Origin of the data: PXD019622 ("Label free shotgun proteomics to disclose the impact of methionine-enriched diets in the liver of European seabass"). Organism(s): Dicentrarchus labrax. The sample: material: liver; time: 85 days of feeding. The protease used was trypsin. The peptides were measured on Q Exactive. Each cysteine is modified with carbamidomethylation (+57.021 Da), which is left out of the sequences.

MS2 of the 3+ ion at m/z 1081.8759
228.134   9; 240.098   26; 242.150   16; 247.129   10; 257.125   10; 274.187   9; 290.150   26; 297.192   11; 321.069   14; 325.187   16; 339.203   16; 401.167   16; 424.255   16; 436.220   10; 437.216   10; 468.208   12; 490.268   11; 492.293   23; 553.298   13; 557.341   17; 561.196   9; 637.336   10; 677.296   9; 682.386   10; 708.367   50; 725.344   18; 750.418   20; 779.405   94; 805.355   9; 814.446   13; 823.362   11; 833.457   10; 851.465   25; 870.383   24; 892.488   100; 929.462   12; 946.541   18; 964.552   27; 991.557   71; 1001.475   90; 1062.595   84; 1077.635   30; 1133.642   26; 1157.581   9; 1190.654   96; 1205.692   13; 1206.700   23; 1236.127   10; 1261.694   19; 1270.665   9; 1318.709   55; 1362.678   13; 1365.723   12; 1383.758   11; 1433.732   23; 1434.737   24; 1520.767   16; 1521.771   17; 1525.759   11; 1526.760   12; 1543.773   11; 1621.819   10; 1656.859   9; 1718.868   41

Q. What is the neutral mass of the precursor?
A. The value is 3242.606 Da, the product of (m/z − 1.00728) and 3.

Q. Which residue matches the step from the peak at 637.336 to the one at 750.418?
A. The residue matching the gap of 113.082 is leucine or isoleucine (L/I), residue mass 113.084.

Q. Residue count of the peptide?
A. A total of 30 residues.

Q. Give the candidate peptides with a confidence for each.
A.
#1 KVFDFLTLLQCCPTSDGAGAAVLASEAFVR (0.99)

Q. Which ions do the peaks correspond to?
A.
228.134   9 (unknown); 240.098   26 (unknown); 242.150   16 (int LQ); 247.129   10 (unknown); 257.125   10 (int GAGA); 274.187   9 (y2); 290.150   26 (unknown); 297.192   11 (unknown); 321.069   14 (int CC); 325.187   16 (unknown); 339.203   16 (unknown); 401.167   16 (int PTSD); 424.255   16 (unknown); 436.220   10 (unknown); 437.216   10 (unknown); 468.208   12 (unknown); 490.268   11 (b4); 492.293   23 (y4); 553.298   13 (unknown); 557.341   17 (unknown); 561.196   9 (unknown); 637.336   10 (b5); 677.296   9 (unknown); 682.386   10 (unknown); 708.367   50 (y6); 725.344   18 (unknown); 750.418   20 (b6); 779.405   94 (y7); 805.355   9 (unknown); 814.446   13 (unknown); 823.362   11 (unknown); 833.457   10 (b7-H2O); 851.465   25 (b7); 870.383   24 (unknown); 892.488   100 (y8); 929.462   12 (unknown); 946.541   18 (b8-H2O); 964.552   27 (b8); 991.557   71 (y9); 1001.475   90 (unknown); 1062.595   84 (y10); 1077.635   30 (b9); 1133.642   26 (unknown); 1157.581   9 (unknown); 1190.654   96 (y12); 1205.692   13 (b10); 1206.700   23 (unknown); 1236.127   10 (unknown); 1261.694   19 (y13); 1270.665   9 (unknown); 1318.709   55 (y14); 1362.678   13 (unknown); 1365.723   12 (b11); 1383.758   11 (unknown); 1433.732   23 (y15); 1434.737   24 (y15 13C); 1520.767   16 (y16); 1521.771   17 (y16 13C); 1525.759   11 (b12); 1526.760   12 (b12 13C); 1543.773   11 (unknown); 1621.819   10 (y17); 1656.859   9 (unknown); 1718.868   41 (y18)

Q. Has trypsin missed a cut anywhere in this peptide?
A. Yes; the enzyme missed 1, after K1.

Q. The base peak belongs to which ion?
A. The identity of the m/z 892.488 peak is y8: the last 8 residues (LASEAFVR), charge 1+.

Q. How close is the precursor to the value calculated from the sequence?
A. Computed m/z 1081.8774, giving -1.4 ppm error.